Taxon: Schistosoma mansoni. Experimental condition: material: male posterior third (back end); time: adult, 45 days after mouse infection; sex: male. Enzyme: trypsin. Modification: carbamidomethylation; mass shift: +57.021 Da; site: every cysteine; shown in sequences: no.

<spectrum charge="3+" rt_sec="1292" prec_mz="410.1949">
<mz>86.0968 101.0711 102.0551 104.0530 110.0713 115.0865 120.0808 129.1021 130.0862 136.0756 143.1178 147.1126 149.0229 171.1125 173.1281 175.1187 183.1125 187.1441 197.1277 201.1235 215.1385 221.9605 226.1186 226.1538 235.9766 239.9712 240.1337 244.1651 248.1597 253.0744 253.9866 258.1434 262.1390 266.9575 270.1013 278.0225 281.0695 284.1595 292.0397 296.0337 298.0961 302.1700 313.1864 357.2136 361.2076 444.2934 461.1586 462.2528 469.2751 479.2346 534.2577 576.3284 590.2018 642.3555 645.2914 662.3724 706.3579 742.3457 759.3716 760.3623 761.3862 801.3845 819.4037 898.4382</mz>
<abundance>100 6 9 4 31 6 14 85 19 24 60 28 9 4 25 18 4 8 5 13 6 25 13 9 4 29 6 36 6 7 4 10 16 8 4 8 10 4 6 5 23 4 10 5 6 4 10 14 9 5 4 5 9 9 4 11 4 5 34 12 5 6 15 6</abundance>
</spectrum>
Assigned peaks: 147.1126 = y1 | 244.1651 = y2 | 469.2751 = y4 | 761.3862 = y6 | 898.4382 = y7 | 171.1125 = b2 | 129.1021 = y1-H2O | 130.0862 = y1-NH3 | 226.1538 = y2-H2O | 143.1178 = a2 | 461.1586 = int(CHY) | 590.2018 = int(CHYE) | 86.0968 = Imm-L/I | 101.0711 = Imm-Q | 102.0551 = Imm-E | 110.0713 = Imm-H | 136.0756 = Imm-Y
Best match: GICHYEPQPK [0.90]
Modifications: only the fixed ones | Formula: C54H81N15O16S | Error: -6.3 ppm | Matched intensity: 50% | Protein: Malic enzyme (A0A3Q0KLC0) | Position in protein: 560-569 | Organism: Schistosoma mansoni